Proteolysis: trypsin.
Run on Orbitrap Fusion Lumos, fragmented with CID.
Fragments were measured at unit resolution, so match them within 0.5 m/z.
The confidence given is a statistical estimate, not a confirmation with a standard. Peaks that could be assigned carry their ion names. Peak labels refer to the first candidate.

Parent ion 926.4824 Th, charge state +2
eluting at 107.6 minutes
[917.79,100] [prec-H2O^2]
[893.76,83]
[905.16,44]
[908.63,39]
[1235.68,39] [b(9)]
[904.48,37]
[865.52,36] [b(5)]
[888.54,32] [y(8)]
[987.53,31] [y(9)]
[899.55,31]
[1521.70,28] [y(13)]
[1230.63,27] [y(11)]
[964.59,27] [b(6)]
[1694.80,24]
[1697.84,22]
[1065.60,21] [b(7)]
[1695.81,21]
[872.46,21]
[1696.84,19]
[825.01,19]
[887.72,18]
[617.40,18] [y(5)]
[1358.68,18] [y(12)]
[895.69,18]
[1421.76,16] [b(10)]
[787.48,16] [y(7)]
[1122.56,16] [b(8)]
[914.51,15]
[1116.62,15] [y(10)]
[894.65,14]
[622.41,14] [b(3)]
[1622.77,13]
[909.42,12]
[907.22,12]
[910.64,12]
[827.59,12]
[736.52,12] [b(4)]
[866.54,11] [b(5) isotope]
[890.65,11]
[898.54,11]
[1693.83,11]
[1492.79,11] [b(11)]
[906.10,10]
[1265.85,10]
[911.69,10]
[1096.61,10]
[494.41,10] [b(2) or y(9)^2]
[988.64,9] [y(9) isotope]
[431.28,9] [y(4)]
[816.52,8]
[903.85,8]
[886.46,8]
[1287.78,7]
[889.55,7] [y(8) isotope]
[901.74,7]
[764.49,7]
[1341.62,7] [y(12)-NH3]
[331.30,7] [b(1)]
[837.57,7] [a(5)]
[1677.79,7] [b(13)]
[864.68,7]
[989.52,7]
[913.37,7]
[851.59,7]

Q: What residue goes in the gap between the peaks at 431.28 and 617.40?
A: The gap amounts to 186.12; the matching residue is tryptophan (W) at residue mass 186.08.

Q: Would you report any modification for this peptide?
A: Modified: yes (a TMT 6/10/11-plex tag on the N-terminus).

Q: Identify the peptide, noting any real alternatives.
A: [TMT6plex]-TYQNEVTGLWAQGR - 0.99

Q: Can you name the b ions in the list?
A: b1, b3, b4, b5, b6, b7, b8, b9, b10, b11 and b13.

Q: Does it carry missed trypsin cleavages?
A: Zero missed sites.